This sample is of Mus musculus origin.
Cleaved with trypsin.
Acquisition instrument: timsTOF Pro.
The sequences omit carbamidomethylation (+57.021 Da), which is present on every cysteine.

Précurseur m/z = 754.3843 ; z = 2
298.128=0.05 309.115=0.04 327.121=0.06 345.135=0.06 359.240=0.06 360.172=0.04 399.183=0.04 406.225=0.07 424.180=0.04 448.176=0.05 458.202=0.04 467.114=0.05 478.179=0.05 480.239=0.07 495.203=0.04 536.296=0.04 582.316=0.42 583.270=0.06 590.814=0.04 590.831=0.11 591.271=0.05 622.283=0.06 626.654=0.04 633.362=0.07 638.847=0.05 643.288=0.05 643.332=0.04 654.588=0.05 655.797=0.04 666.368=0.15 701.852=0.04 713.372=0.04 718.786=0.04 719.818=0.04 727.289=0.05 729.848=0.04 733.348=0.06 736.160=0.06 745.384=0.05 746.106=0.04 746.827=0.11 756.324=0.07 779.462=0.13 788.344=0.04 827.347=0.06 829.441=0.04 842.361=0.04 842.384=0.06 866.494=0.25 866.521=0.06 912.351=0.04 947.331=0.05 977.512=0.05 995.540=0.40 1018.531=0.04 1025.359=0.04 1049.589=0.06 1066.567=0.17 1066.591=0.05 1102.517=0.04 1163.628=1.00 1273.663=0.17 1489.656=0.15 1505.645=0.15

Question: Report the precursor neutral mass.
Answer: Take the m/z, subtract 1.00728, multiply what remains by 2, and you get 1506.754 Da.

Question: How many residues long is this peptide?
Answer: 14 residues in total.

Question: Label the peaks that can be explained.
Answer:
- y4, 406.23
- y6 +LF, 666.37
- y7 +L, 779.46
- y8 +S, 866.49
- y9 +E, 995.54
- y10 +A, 1066.57
- y11 +P, 1163.63
- y11^2, 582.32
- b3 +ESQ, 345.14
- b8, 842.38
- b10 +LF, 1102.52
- y9-H2O, 977.51
- y12-H2O, 1273.66
- b3-H2O, 327.12
- b4-H2O, 424.18
- precursor-H2O^2, 745.38

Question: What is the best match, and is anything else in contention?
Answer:
1. ESQPAESLLFATSK	0.99

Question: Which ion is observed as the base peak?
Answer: m/z 1163.628 is assigned as y11, that is, the last 11 residues (PAESLLFATSK), charge 1+.

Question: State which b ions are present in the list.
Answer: b3, b8 and b10.